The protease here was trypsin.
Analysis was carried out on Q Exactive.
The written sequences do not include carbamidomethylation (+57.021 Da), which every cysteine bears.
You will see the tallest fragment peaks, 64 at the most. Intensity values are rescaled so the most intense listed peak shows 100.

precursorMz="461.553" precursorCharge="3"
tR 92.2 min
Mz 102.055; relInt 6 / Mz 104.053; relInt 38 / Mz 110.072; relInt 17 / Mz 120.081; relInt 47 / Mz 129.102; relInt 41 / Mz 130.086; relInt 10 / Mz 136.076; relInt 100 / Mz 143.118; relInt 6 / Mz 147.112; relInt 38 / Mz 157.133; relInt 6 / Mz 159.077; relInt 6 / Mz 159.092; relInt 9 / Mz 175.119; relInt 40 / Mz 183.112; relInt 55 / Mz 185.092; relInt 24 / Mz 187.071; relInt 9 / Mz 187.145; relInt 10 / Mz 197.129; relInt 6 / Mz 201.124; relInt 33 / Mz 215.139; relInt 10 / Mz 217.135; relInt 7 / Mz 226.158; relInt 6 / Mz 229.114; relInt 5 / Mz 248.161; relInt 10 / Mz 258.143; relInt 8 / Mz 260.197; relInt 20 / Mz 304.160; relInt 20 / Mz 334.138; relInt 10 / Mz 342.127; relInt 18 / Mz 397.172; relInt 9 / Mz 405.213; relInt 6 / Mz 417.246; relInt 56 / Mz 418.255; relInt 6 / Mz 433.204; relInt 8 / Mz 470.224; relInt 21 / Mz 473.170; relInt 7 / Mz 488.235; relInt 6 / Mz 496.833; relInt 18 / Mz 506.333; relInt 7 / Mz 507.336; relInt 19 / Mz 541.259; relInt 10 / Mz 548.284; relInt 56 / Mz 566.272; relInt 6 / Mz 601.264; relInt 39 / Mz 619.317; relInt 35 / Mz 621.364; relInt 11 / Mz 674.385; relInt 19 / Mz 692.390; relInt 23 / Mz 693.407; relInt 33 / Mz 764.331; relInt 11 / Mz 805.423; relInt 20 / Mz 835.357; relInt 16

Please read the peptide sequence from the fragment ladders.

From precursor m/z 461.553 and charge 3+, the neutral mass comes to 1381.637 Da.

y ions: C-terminus first, starting mass water plus a proton (19.018):
y1 175.119: +156.101 = R
y2 304.160: +129.041 = E
y3 417.246: +113.086 = L/I
y4 548.284: +131.038 = M
y5 619.317: +71.033 = A
From the final y ion to the full peptide (MH+): 763.33 = unidentified residues

b ladder (N-terminus first), start = proton (1.007):
b2 226.158: +225.151 = possibly K + P
b4 470.224: +244.066 = possibly D + E
b5 601.264: +131.040 = M
b6 764.331: +163.067 = Y
b7 835.357: +71.026 = A

That gives <225.151><244.066>MYAMLER; these steps do not settle the rest. Any L could be I.

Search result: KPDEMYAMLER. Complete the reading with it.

Gap 225.151 -> KP (225.148)
Gap 244.066 -> DE (244.070)
Its calculated mass is 1381.637 Da, and the precursor gives 1381.637.

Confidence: 99%
Peak labels: 136.076 = immonium Y; 417.246 = y3; 548.284 = y4; 175.119 = y1; 601.264 = b5; 104.053 = immonium M; 619.317 = y5; 470.224 = b4; 304.160 = y2; 342.127 = internal PDE; 835.357 = b7; 764.331 = b6; 473.170 = internal PDEM; 102.055 = immonium E; 226.158 = b2